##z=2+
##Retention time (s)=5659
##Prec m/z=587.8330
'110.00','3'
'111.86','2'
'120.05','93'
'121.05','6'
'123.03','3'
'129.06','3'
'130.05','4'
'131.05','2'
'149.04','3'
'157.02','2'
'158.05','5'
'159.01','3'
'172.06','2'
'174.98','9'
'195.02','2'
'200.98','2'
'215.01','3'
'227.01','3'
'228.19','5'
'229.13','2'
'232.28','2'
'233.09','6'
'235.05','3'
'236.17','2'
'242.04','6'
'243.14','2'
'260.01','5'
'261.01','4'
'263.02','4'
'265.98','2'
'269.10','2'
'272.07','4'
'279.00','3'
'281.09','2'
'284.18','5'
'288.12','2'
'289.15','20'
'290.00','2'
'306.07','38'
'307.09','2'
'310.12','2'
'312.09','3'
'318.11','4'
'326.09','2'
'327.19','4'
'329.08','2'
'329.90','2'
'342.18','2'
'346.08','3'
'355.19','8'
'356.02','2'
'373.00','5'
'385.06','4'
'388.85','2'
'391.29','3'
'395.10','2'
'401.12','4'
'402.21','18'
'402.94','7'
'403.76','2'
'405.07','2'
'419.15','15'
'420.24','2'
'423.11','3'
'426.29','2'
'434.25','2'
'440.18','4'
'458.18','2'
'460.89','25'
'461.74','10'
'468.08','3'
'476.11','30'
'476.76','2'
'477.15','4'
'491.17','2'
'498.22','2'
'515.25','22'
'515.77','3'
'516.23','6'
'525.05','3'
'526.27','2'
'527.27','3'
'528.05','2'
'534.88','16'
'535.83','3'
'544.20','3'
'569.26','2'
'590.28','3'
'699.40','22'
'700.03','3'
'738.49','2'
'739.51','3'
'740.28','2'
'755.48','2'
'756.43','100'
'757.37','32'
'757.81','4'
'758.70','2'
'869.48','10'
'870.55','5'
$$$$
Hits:
1. (carb)-DFLGLALLGGR	90%
Molecular formula: C53H87N15O15
Monoisotopic mass: 1173.6506 Da
Precursor error: +0.7 ppm
Order not fixed by the main ion series: L5-A6
Fragment annotation: 174.98 (y1); 289.15 (y3); 402.21 (y4); 515.25 (y5); 699.40 (y7); 756.43 (y8); 869.48 (y9); 159.01 (b1); 306.07 (b2); 419.15 (b3); 476.11 (b4); 158.05 (y1-NH3); 272.07 (y3-NH3); 498.22 (y5-NH3); 569.26 (y6-NH3); 401.12 (b3-H2O); 458.18 (b4-H2O); 120.05 (immonium F); 420.24 (b3+i); 757.37 (y8+i); 870.55 (y9+i)

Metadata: The protease used was trypsin. Which fragmentation method? HCD. Fragments were measured at unit resolution, so match them within 0.5 m/z.